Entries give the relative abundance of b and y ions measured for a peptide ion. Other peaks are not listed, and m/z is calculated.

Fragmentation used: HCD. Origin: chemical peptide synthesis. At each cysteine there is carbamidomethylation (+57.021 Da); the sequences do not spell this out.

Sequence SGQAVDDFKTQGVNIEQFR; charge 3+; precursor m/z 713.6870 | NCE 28
145.061(17) (b2+)
175.119(10) (y1+)
273.119(67) (b3+)
322.187(7) (y2+)
344.156(67) (b4+)
403.711(2) (y6++)
443.225(19) (b5+)
450.246(11) (y3+)
558.252(3) (b6+)
579.289(31) (y4+)
589.278(5) (b11++)
660.357(30) (y11++)
667.323(4) (b13++)
692.373(31) (y5+)
733.891(32) (y12++)
791.405(21) (y13++)
806.416(47) (y6+)
848.918(100) (y14++)
898.452(74) (y15++)
905.484(9) (y7+)
933.971(69) (y16++)
962.505(37) (y8+)
1026.511(3) (y18++)
1090.564(11) (y9+)
1191.612(26) (y10+)
1319.707(3) (y11+)

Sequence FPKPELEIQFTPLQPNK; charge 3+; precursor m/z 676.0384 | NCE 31
147.113(11) (y1+)
245.128(5) (b2+)
261.156(6) (y2+)
348.706(22) (y6++)
358.208(96) (y3+)
373.223(6) (b3+)
399.229(7) (y7++)
421.226(17) (b7++)
477.768(6) (b8++)
486.267(50) (y4+)
541.798(9) (b9++)
696.404(100) (y6+)
712.403(12) (b6+)
841.445(75) (b7+)
883.480(57) (b15++)
944.520(41) (y8+)
954.529(28) (b8+)
1072.579(7) (y9+)
1082.588(18) (b9+)
1185.663(6) (y10+)
1229.656(8) (b10+)

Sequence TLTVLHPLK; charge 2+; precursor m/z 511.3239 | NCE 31
147.113(9) (y1+)
215.139(35) (b2+)
260.197(2) (y2+)
304.200(1) (y5++)
316.187(6) (b3+)
353.734(1) (y6++)
357.250(38) (y3+)
404.258(10) (y7++)
415.255(3) (b4+)
460.800(4) (y8++)
494.309(14) (y4+)
528.339(1) (b5+)
607.393(21) (y5+)
665.398(2) (b6+)
706.461(20) (y6+)
807.509(100) (y7+)
875.535(1) (b8+)
920.593(2) (y8+)

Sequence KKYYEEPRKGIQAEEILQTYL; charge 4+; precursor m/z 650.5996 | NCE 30
129.102(38) (b2++)
132.102(33) (y1+)
238.127(4) (b5+++)
257.197(6) (b2+)
295.165(63) (y2+)
396.213(5) (y3+)
617.320(61) (b15+++)
640.343(6) (b10++)
655.014(100) (b16+++)
692.709(43) (b17+++)
696.885(5) (b11++)
735.395(23) (b18+++)
760.915(10) (b12++)
769.078(12) (b19+++)
841.409(16) (b6+)
860.954(6) (b14++)
925.476(48) (b15++)
982.018(89) (b16++)
1038.560(51) (b17++)
1102.589(11) (b18++)

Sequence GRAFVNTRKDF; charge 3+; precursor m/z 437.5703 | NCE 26
107.569(1) (b2++)
166.086(47) (y1+)
214.130(5) (b2+)
216.621(1) (b4++)
266.156(3) (b5++)
281.113(12) (y2+)
283.158(1) (y4++)
285.167(5) (b3+)
323.177(2) (b6++)
333.682(8) (y5++)
390.704(12) (y6++)
409.208(4) (y3+)
432.235(100) (b4+)
440.238(6) (y7++)
451.751(13) (b8++)
513.772(3) (y8++)
515.799(41) (b9++)
531.304(19) (b5+)
549.291(13) (y9++)
565.309(12) (y4+)
573.312(69) (b10++)
645.347(4) (b6+)
666.357(10) (y5+)
780.400(17) (y6+)
879.468(1) (y7+)

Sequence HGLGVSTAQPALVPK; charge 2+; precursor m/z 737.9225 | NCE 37
147.113(25) (y1+)
195.088(39) (b2+)
244.166(100) (y2+)
308.172(11) (b3+)
343.234(6) (y3+)
362.193(8) (b8++)
365.193(9) (b4+)
426.222(7) (b9++)
464.262(20) (b5+)
474.749(10) (b10++)
510.267(5) (b11++)
551.294(7) (b6+)
624.408(6) (y6+)
652.341(11) (b7+)
723.378(18) (b8+)
851.437(75) (b9+)
948.490(2) (b10+)
1011.583(2) (y10+)
1019.527(29) (b11+)
1132.611(17) (b12+)
1167.673(1) (y12+)
1231.679(8) (b13+)

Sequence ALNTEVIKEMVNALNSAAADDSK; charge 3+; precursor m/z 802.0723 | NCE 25
147.113(7) (y1+)
185.128(18) (b2+)
234.145(9) (y2+)
299.171(13) (b3+)
400.219(8) (b4+)
439.696(5) (y9++)
464.199(9) (y4+)
496.238(8) (y10++)
529.262(11) (b5+)
535.236(21) (y5+)
606.273(38) (y6+)
614.834(10) (b11++)
628.330(14) (b6+)
671.855(35) (b12++)
677.310(30) (y7+)
707.374(66) (b13++)
741.414(21) (b7+)
763.916(12) (b14++)
764.342(30) (y8+)
864.453(28) (b16++)
878.385(100) (y9+)
888.943(14) (y17++)
938.478(20) (y18++)
991.469(38) (y10+)
1053.523(12) (y20++)
1062.506(13) (y11+)
1110.544(20) (y21++)
1129.592(22) (b10+)
1176.549(15) (y12+)
1228.661(15) (b11+)

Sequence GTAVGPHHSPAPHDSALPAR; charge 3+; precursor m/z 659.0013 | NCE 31
175.119(16) (y1+)
230.114(9) (b3+)
343.209(10) (y3+)
433.728(27) (y8++)
456.293(6) (y4+)
482.254(100) (y9++)
506.752(17) (b11++)
527.330(5) (y5+)
566.299(17) (y11++)
609.815(38) (y12++)
614.362(42) (y6+)
623.807(10) (b13++)
678.344(30) (y13++)
681.321(27) (b14++)
729.389(76) (y7+)
746.874(17) (y14++)
757.374(8) (b8+)
760.355(6) (b16++)
795.400(26) (y15++)
823.911(72) (y16++)
844.406(17) (b9+)
866.448(18) (y8+)
873.445(10) (y17++)
908.964(9) (y18++)
963.501(22) (y9+)
1012.496(56) (b11+)
1131.591(19) (y11+)
1355.682(8) (y13+)

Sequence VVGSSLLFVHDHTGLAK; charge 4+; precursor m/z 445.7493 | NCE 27
147.113(13) (y1+)
199.144(32) (b2+)
218.150(10) (y2+)
343.198(68) (b4+)
375.533(3) (y10+++)
388.255(6) (y4+)
413.228(9) (y11+++)
439.728(42) (y8++)
479.933(7) (y13+++)
489.262(27) (y9++)
508.944(4) (y14+++)
543.314(4) (b6+)
562.796(95) (y10++)
619.338(100) (y11++)
626.362(8) (y6+)
675.880(29) (y12++)
719.396(54) (y13++)
741.389(17) (y7+)
762.912(11) (y14++)
791.423(27) (y15++)
878.448(21) (y8+)
977.516(8) (y9+)
1124.585(6) (y10+)

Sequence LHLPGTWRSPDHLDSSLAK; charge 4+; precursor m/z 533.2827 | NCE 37
147.113(30) (y1+)
218.150(17) (y2+)
251.150(100) (b2+)
253.153(3) (y5++)
331.234(3) (y3+)
364.234(29) (b3+)
435.738(4) (y8++)
505.298(7) (y5+)
524.788(4) (b9++)
557.281(5) (y15+++)
589.632(20) (y16+++)
620.325(19) (y6+)
699.357(4) (b12++)
733.409(11) (y7+)
835.418(8) (y15++)
870.468(4) (y8+)
883.945(8) (y16++)

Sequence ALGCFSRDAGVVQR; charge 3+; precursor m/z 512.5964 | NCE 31
175.119(3) (y1+)
185.128(6) (b2+)
201.627(1) (y3++)
242.150(1) (b3+)
303.178(1) (y2+)
402.181(1) (b4+)
402.246(3) (y3+)
450.754(1) (y8++)
494.270(4) (y9++)
501.314(1) (y4+)
558.336(3) (y5+)
567.804(10) (y10++)
629.373(3) (y6+)
647.820(9) (y11++)
676.330(100) (y12++)
732.872(5) (y13++)
744.400(2) (y7+)
1035.468(1) (b10+)